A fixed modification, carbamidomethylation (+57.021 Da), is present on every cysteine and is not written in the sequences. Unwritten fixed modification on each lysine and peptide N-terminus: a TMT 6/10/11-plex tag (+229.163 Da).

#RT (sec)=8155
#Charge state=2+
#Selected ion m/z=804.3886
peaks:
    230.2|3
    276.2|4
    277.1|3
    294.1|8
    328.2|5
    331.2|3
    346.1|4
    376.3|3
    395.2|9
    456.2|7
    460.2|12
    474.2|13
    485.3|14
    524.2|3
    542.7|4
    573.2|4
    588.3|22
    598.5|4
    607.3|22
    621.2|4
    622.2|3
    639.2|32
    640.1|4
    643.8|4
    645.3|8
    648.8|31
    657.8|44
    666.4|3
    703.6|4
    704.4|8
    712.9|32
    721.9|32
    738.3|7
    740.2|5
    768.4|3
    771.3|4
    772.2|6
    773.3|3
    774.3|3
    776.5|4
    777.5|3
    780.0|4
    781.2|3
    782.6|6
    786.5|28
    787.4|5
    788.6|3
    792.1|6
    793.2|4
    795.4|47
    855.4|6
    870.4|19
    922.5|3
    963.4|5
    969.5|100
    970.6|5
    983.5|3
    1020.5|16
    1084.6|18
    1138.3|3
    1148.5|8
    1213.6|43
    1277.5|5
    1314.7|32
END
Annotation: 294.1 y2 +QF; 395.2 y3 +T; 524.2 y4 +E; 639.2 y5 +D; 738.3 y6 +V; 963.4 y8 +PQ; 1020.5 y9 +G; 1148.5 y10 +Q; 1277.5 y11 +E; 331.2 b1 +T; 460.2 b2 +E; 588.3 b3 +Q; 645.3 b4 +G; 870.4 b6 +PQ; 969.5 b7 +V; 1084.6 b8 +D; 1213.6 b9 +E; 1314.7 b10 +T; 276.2 y2-H2O; 621.2 y5-H2O; 795.4 parent-H2O++; 640.1 y5 M+1; 970.6 b7 M+1
Call: TEQGPQVDETQF, very strong, 99%
Formula: C66[13C]4H107N16[15N]O26 | Theoretical neutral mass: 1606.7678 Da | Precursor mass error: -3.2 ppm | Bonds covered: 9 of 11 | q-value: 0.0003 | Peptide ends: one end was not made by the enzyme | Order not fixed by the main ion series: P5-Q6, Q11-F12

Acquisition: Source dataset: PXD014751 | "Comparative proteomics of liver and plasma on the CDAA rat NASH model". Material from Rattus norvegicus was analysed. Sample conditions: strain: Han Wistar (RjHan:WI); time: 12 weeks on diet; diet: CDAA and CSAA animals mixed in one TMT plex. Proteolysis: trypsin. Instrument used: Orbitrap Fusion Lumos. Fragmentation used: CID. Low-resolution MS/MS; allow 0.5 m/z on fragment masses.